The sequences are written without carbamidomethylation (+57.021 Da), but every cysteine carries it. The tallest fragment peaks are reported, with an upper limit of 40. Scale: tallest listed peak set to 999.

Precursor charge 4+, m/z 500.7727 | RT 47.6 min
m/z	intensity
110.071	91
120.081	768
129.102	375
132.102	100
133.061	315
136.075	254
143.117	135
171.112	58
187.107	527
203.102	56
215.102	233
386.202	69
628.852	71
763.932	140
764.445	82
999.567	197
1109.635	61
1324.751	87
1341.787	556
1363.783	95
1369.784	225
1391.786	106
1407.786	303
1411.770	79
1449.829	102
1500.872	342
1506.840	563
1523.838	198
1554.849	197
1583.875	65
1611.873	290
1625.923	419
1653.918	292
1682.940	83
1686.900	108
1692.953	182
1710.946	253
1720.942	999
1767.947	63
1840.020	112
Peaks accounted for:
* 133.06 = y2 +GG
* 1523.84 = y14
* 1686.90 = y15 +Y
* 215.10 = b2 +DV
* 1500.87 = b13
* 1720.94 = b15 +YG
* 1767.95 = y16-H2O
* 187.11 = a2
* 1692.95 = a15
* 120.08 = Imm-F
* 136.08 = Imm-Y
Best hit: DVVYALKRQGRTLYGFGG (probable)
Monoisotopic mass: 1999.0639 Da
Precursor mass error: -1.1 ppm
Intensity explained: 43%
Bonds covered: 6 of 17
Precursor neutral mass: 1999.062 Da

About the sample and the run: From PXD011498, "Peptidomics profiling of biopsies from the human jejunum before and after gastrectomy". Sample origin: Homo sapiens. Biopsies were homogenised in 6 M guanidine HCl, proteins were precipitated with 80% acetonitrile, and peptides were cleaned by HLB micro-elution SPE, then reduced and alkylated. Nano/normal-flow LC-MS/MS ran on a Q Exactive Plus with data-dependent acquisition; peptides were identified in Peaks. Recorded for this sample: material: jejunum biopsy tissue; extract: peptides, guanidine HCl homogenate, acetonitrile precipitation, HLB solid phase extraction, reduced and alkylated. Digestion: none; peptides measured without protease treatment.